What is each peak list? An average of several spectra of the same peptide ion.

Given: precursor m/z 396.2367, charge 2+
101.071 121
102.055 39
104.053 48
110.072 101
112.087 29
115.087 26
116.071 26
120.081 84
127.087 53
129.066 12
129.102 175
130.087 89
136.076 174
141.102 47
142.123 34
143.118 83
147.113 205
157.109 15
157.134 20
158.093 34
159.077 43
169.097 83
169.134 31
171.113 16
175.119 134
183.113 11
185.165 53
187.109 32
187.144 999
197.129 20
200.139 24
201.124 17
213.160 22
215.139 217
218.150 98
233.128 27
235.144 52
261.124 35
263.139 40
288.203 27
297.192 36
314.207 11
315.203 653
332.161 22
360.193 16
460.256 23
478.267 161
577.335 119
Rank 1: TLVYPAK
Match probability: 99%
Close rivals: none in contention
Calculated mass: 790.4589 Da
Marked peaks: y1-H2O (129.102), y1-NH3 (130.087), immonium Y (136.076), internal-PA-CO (141.102), y1 (147.113), internal-PA (169.097), internal-LV-CO (185.165), a2 (187.144), b2-H2O (197.129), y2-H2O (200.139), y2-NH3 (201.124), internal-LV (213.160), b2 (215.139), y2 (218.150), internal-YP-CO (233.128), internal-VY-CO (235.144), internal-YP (261.124), internal-VY (263.139), y3-H2O (297.192), b3 (314.207), y3 (315.203), internal-YPA (332.161), internal-VYP (360.193), y4-H2O (460.256), y4 (478.267), y5 (577.335)

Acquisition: Sample source (organism): Escherichia coli. The data were collected using HCD fragmentation.